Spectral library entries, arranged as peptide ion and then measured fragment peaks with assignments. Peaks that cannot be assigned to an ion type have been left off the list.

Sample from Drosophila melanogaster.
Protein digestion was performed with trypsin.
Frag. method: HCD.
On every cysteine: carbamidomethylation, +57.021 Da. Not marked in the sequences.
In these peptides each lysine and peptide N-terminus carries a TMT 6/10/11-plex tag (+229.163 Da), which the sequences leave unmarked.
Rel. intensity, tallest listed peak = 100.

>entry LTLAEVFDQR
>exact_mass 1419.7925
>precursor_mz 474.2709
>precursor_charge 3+
idx,m/e,Rel. Int.,assignment
1,102.055,13,immonium E
2,120.081,37,immonium F
3,158.093,9,y1-NH3
4,175.119,23,y1
5,230.170,42,intact tag
6,244.093,6,internal DQ
7,285.167,6,y2-H2O
8,286.151,21,y2-NH3
9,303.177,100,y2
10,315.259,15,a1
11,343.254,33,b1
12,401.178,5,y3-NH3
13,416.307,8,a2
14,418.205,6,y3
15,426.292,12,b2-H2O
16,444.302,67,b2
17,529.392,13,a3
18,539.375,5,b3-H2O
19,557.386,36,b3
20,565.273,12,y4
21,600.428,6,a4
22,628.423,34,b4
23,664.340,7,y5
24,729.471,7,a5
25,757.466,15,b5
//
Match confidence: firm